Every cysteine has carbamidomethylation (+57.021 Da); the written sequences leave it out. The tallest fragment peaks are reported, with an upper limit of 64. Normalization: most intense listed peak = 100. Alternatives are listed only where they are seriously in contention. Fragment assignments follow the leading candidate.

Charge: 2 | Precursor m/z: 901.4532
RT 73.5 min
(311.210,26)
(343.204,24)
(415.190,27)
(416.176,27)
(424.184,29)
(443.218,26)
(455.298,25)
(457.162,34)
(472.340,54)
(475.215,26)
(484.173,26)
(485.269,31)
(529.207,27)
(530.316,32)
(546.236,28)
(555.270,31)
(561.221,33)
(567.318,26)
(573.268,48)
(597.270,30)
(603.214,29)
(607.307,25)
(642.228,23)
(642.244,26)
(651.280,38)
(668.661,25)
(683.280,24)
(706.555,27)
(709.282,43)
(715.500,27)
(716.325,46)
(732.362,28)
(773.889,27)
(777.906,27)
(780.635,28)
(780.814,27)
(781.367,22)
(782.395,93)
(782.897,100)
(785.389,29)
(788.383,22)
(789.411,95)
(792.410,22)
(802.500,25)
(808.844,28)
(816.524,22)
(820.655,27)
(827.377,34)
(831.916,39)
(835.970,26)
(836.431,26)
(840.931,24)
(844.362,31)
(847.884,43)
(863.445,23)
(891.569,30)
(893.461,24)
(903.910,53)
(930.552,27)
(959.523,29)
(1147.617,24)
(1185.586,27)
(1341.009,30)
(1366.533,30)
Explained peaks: [(472.34, "y4"), (546.24, "b5"), (529.21, "b5-NH3"), (930.55, "y8"), (777.91, "y13-NH3 2+")]
Peptide: MVNSNYYVMDLVLIK
Reliability: 40%
Other candidates: other, 60%
Observed mass: 1800.892 Da

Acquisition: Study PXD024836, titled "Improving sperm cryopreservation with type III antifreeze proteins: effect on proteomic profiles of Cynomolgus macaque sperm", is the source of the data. Sample conditions: organism: Macaca fascicularis; material: sperm. Proteolytic enzyme: trypsin. The mass spectrometer was timsTOF Pro.